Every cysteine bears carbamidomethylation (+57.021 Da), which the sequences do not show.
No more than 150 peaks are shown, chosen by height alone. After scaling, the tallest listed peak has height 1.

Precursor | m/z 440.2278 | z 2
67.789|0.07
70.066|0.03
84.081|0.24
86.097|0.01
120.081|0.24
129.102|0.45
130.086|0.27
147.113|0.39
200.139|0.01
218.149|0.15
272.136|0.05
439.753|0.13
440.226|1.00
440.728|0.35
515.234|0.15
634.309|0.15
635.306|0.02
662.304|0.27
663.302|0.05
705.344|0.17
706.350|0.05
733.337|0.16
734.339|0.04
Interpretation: RDWGFAK
Reliability: high, 95%
Mods: none | Error: +1.3 ppm | Share of listed intensity explained: 94% | From protein: GDP-mannose 4,6-dehydratase (gmd, Q88LX8) | Position in protein: 230-236 | Protein's organism: Pseudomonas putida
Annotation: K-17 immonium 84.081; F immonium 120.081; y1-18 129.102; y1-17 130.086; y1 147.113; y2-18 200.139; y2 218.149; b2 272.136; parent^2 440.226; parent^2 iso1 440.728; b4 515.234; a5 634.309; b5 662.304; b5 iso1 663.302; a6 705.344; a6 iso1 706.350; b6 733.337; b6 iso1 734.339

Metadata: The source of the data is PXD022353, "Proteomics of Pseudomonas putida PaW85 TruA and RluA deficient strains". Source species: Pseudomonas putida KT2440. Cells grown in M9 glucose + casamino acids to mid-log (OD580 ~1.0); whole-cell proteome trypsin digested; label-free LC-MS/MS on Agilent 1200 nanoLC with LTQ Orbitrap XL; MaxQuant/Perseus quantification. The protease used was trypsin. The instrument was LTQ Orbitrap XL.